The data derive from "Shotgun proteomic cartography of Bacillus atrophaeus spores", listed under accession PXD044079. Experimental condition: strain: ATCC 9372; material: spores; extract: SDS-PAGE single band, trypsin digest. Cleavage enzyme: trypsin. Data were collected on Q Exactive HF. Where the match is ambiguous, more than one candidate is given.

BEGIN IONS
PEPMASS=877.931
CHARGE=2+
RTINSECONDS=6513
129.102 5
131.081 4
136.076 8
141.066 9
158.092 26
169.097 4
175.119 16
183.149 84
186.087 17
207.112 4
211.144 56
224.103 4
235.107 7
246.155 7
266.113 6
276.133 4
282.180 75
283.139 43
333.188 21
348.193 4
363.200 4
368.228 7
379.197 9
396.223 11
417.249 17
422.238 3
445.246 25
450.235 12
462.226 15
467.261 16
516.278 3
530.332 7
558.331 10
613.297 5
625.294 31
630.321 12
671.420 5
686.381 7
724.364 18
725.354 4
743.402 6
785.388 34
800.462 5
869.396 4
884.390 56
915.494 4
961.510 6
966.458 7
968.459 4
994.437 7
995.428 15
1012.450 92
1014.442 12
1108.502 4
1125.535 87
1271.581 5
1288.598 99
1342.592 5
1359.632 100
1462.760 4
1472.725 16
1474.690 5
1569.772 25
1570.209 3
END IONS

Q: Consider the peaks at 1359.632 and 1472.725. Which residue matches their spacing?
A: gap=113.093; residue=leucine or isoleucine (L/I); residue mass=113.084

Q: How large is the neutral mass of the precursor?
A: The expression (m/z − 1.00728) × 2 evaluates to 1753.847 Da.

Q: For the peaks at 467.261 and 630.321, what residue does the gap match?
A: Gap: 163.060 | Match: tyrosine (Y) | Residue mass: 163.063

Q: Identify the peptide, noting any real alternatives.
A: NAPIAYLQC(+57.02)VYESAR - 99%

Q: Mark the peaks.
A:
1359.632  y11
1288.598  y10
1012.450  y8
1125.535  y9
183.149  internal PI-CO
282.180  internal API
884.390  y7
211.144  internal PI
283.139  b3
785.388  y13++
625.294  y5
158.092  a2
1569.772  y13
445.246  internal PIAY
333.188  y3
724.364  y6
186.087  b2
175.119  y1
1472.725  y12
467.261  b5
995.428  y8-NH3
462.226  y4
450.235  b5-NH3
630.321  b6
396.223  b4
558.331  internal PIAYL
379.197  b4-NH3
136.076  Imm-Y
994.437  y8-H2O
235.107  internal AY
686.381  internal PIAYLQ
368.228  a4
246.155  y2
266.113  b3-NH3
743.402  b7
613.297  b6-NH3
1271.581  y10-NH3
1108.502  y9-NH3
169.097  internal AP
207.112  internal AY-CO
348.193  internal IAY

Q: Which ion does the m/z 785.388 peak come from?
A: You are looking at y13++ at m/z 785.388, which corresponds to the last 13 residues (PIAYLQCVYESAR), charge 2+.

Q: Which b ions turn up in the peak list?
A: b2, b3, b4, b5, b6 and b7.